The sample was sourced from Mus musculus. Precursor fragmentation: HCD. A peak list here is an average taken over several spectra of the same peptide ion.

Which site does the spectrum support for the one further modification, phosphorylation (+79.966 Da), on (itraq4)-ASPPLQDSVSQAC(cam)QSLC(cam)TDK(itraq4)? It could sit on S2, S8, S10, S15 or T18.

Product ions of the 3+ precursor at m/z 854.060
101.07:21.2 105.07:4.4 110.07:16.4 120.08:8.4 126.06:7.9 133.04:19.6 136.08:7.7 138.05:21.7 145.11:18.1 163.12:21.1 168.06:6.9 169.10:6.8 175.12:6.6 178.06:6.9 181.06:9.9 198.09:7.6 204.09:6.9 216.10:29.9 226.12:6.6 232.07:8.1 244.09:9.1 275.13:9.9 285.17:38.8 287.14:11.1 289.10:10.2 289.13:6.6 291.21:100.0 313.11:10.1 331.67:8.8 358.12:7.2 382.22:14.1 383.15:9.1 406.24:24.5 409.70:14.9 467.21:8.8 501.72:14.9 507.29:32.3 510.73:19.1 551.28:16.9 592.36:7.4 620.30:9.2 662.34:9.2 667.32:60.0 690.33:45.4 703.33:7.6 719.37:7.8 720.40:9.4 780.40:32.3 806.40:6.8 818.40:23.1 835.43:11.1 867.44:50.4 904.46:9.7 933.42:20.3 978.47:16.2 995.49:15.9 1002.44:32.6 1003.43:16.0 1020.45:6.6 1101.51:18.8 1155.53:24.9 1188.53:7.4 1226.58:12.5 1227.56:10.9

S2 fits b5+ at 690.33, b6+ at 818.40 and b7+ at 933.42; the alternative, S8, fails to. Take b5+ at 690.33, b6+ at 818.40 and b7+ at 933.42: this evidence fits S2 and not S10. The modification must be on S2, not on S15, to fit b5+ at 690.33, y6+ at 867.44 and y8+ at 1155.53. (itraq4)-AS(ph)PPLQDSVSQAC(cam)QSLC(cam)TDK(itraq4), modified at S2.

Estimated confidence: firm, 99%
Assignments: 101.07 Q immonium; 133.04 C(cam) immonium; 145.11 whole tag; 198.09 internal SQ-H2O; 216.10 internal SQ; 232.07 internal AC(cam); 244.09 internal QD; 285.17 b2-H3PO4+; 287.14 internal SQA; 289.10 internal C(cam)Q; 291.21 y1+; 382.22 b3-H3PO4+; 383.15 b2+; 406.24 y2+; 507.29 y3+; 551.28 internal PPLQD; 592.36 b5-H3PO4+; 662.34 a5+; 667.32 y4+; 690.33 b5+; 780.40 y5+; 818.40 b6+; 867.44 y6+; 933.42 b7+; 978.47 y7-NH3+; 995.49 y7+; 1002.44 b8-H2O+; 1003.43 b8-NH3+; 1020.45 b8+; 1101.51 b9-H2O+; 1155.53 y8+; 1226.58 y9+; 1227.56 y9+ isotope